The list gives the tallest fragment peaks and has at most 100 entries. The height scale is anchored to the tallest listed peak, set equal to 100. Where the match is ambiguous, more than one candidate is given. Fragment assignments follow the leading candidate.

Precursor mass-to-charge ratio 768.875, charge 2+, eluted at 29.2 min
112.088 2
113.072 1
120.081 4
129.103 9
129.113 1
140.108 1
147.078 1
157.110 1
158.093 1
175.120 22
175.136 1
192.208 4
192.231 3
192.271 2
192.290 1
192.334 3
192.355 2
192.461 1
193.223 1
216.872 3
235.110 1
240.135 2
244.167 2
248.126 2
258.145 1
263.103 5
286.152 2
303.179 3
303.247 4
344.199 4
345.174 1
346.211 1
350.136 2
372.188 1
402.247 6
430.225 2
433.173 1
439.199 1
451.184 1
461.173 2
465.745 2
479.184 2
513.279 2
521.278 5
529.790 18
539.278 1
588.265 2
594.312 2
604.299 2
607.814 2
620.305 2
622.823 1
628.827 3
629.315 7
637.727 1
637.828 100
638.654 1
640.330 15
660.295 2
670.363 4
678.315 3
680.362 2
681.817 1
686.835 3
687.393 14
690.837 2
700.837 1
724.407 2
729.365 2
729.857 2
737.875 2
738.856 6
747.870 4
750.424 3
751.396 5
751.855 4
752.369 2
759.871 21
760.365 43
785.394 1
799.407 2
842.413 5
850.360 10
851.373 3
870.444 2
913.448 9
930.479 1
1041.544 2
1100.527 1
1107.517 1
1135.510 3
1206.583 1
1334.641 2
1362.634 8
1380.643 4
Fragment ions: 175.120: y1; 303.179: y2; 402.247: y3; 687.393: y5; 430.225: y7^2; 930.479: y8; 465.745: y8^2; 529.790: y9^2; 594.312: y10^2; 637.828: y11^2; 263.103: b2; 350.136: b3; 479.184: b4; 678.315: b6; 850.360: b8; 1135.510: b10; 1362.634: b12; 681.817: b12^2; 157.110: y1-H2O; 158.093: y1-NH3; 286.152: y2-NH3; 513.279: y4-H2O; 670.363: y5-NH3; 785.394: y6-NH3; 842.413: y7-NH3; 913.448: y8-NH3; 1041.544: y9-NH3; 521.278: y9-NH3^2; 628.827: y11-H2O^2; 629.315: y11-NH3^2; 686.835: y12-NH3^2; 461.173: b4-H2O; 660.295: b6-H2O; 235.110: a2; 451.184: a4; 1107.517: a10; 1334.641: a12; 759.871: precursor-H2O^2; 760.365: precursor-NH3^2; 240.135: internal EK-H2O; 258.145: internal EK; 372.188: internal KAGD; 112.088: imm R-NH3; 120.081: imm F; 129.113: imm R
Putative peptide: FDSEKAGDREVQR (prob. 99%)
Share of listed intensity explained: 72% | Bond coverage: 9 of 12 | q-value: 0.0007 | Source protein: 26S proteasome regulatory subunit 6A (PSMC3, P17980) | Organism: Homo sapiens | Precursor neutral mass: 1535.735 Da | Stretches of unproven order: F1-D2, G7-D8, R9-E10

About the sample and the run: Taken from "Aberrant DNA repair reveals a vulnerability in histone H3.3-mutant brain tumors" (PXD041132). Organism: Homo sapiens. Recorded for this sample: strain: U2OS; material: cells (histone gel bands from total extract). The digestion used trypsin. Fragment spectra were generated by HCD and measured on Q Exactive HF.